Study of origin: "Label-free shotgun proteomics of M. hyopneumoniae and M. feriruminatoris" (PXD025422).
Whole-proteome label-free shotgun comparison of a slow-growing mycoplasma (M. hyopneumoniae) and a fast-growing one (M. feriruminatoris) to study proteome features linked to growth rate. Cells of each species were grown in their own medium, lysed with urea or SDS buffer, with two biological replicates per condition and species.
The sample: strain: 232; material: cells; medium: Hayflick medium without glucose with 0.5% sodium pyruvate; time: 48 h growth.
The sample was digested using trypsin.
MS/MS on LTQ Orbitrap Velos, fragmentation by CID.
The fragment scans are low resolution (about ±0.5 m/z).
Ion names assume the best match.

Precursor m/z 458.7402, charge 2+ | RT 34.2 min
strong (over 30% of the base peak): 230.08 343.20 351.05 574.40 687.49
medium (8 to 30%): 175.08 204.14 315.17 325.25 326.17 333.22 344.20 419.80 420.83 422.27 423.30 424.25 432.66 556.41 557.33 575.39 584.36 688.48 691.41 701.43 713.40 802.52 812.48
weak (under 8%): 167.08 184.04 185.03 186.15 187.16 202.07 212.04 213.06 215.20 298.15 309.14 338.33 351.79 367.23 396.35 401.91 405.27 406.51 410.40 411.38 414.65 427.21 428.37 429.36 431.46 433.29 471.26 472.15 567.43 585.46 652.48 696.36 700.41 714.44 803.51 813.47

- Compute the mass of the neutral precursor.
  Using (m/z − 1.00728) × 2, the mass is 915.466 Da.

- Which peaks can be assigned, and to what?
  204.14 [y2] | 333.22 [y3] | 574.40 [y5] | 687.49 [y6] | 802.52 [y7] | 230.08 [b2] | 343.20 [b3] | 471.26 [b4] | 584.36 [b5] | 713.40 [b6] | 187.16 [y2-NH3] | 428.37 [y4-H2O] | 557.33 [y5-NH3] | 212.04 [b2-H2O] | 325.25 [b3-H2O] | 326.17 [b3-NH3] | 696.36 [b6-NH3] | 202.07 [a2] | 315.17 [a3 or y3-H2O] | 556.41 [y5-H2O or a5] | 575.39 [y5 13C] | 585.46 [b5 13C] | 688.48 [y6 13C] | 714.44 [b6 13C] | 803.51 [y7 13C]

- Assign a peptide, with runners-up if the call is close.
  NDLQIEGK [almost certain, 99%]